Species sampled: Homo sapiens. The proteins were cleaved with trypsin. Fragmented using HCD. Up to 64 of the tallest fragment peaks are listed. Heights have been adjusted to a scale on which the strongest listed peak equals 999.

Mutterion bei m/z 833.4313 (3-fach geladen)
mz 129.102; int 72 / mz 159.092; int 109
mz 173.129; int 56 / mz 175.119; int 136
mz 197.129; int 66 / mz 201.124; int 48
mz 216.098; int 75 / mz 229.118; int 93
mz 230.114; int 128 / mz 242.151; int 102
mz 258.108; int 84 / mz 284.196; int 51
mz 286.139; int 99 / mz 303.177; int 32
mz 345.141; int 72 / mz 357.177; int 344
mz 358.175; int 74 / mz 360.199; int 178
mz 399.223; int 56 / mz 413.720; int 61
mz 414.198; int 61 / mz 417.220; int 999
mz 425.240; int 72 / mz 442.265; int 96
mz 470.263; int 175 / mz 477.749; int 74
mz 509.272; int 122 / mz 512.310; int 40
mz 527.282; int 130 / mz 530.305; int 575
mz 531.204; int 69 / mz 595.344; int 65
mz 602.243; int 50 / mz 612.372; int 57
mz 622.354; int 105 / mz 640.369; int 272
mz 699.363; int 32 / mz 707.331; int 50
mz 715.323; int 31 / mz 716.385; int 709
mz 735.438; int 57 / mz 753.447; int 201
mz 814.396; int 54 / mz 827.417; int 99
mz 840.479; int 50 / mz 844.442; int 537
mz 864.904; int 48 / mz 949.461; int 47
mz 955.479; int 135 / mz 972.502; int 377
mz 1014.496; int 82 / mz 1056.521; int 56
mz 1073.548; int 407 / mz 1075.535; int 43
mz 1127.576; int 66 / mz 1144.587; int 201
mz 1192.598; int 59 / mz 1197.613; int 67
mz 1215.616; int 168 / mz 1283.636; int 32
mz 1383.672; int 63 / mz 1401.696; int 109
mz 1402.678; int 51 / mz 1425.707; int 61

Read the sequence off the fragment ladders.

Precursor m/z = 833.4313, charge = 3+, neutral mass = 2497.272 Da.

y ions read from the C-terminal end; the starting point is water plus a proton (19.018):
y1 175.119: +156.101 = R
y2 303.177: +128.058 = Q
y3 360.199: +57.022 = G
y4 417.220: +57.021 = G
y5 530.305: +113.085 = L/I
y6 716.385: +186.080 = W
y7 844.442: +128.057 = Q
y8 972.502: +128.060 = Q
y9 1073.548: +101.046 = T
y10 1144.587: +71.039 = A
y11 1215.616: +71.029 = A
y ion 1401.696: +186.080 = possibly W, or A + D, or E + G
Intact peptide (MH+) less the final y ion: 1096.58 = an unread stretch

The b series is read from the N-terminus and starts from a proton (1.007):
b ion 242.151: +241.144 = possibly L/I + Q
b ion 357.177: +115.026 = D
b ion 470.263: +113.086 = L/I
b ion 527.282: +57.019 = G
b ion 640.369: +113.087 = L/I
b ion 753.447: +113.078 = L/I
b ion 840.479: +87.032 = S
b ion 1283.636: +443.157 = an unread stretch
b ion 1425.707: +142.071 = a mass that would fit A + A

Across the two ladders, b 840.479 to the complement of y 1401.696: 257.11 = possibly A + W, or E + Q

Result: [gap 241.144]DLGLLS[gap 257.11][gap 186.080]AATQQWLGGQR, incomplete where a mass is shown. I and L are not distinguished.

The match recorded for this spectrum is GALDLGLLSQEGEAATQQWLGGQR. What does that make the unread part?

241.144 = GAL (calculated 241.143)
257.11 = QE (calculated 257.101)
186.080 = GE (calculated 186.064)
Total: 2497.256 Da calculated, 2497.272 Da from the precursor.

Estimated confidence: 99%
Peak labels:
m/z 159.092: Imm-W
m/z 173.129: int LS-28
m/z 175.119: y1
m/z 201.124: int LS
m/z 216.098: int SQ
m/z 229.118: int LD
m/z 230.114: int TQ
m/z 242.151: b3
m/z 258.108: int QE
m/z 284.196: int LGL
m/z 286.139: int DLG
m/z 303.177: y2
m/z 345.141: int SQE
m/z 357.177: b4
m/z 358.175: int TQQ
m/z 360.199: y3
m/z 399.223: int LDLG
m/z 417.220: y4
m/z 442.265: a5
m/z 470.263: b5
m/z 509.272: b6-18
m/z 527.282: b6
m/z 530.305: y5
m/z 612.372: a7
m/z 622.354: b7-18
m/z 640.369: b7
m/z 699.363: y6-17
m/z 716.385: y6
m/z 735.438: b8-18
m/z 753.447: b8
m/z 827.417: parent-18^3+
m/z 840.479: b9
m/z 844.442: y7
m/z 864.904: y16-17^2+
m/z 955.479: y8-17
m/z 972.502: y8
m/z 1056.521: y9-17
m/z 1073.548: y9
m/z 1144.587: y10
m/z 1197.613: y11-18
m/z 1215.616: y11
m/z 1283.636: b13
m/z 1383.672: y13-18
m/z 1401.696: y13
m/z 1425.707: b15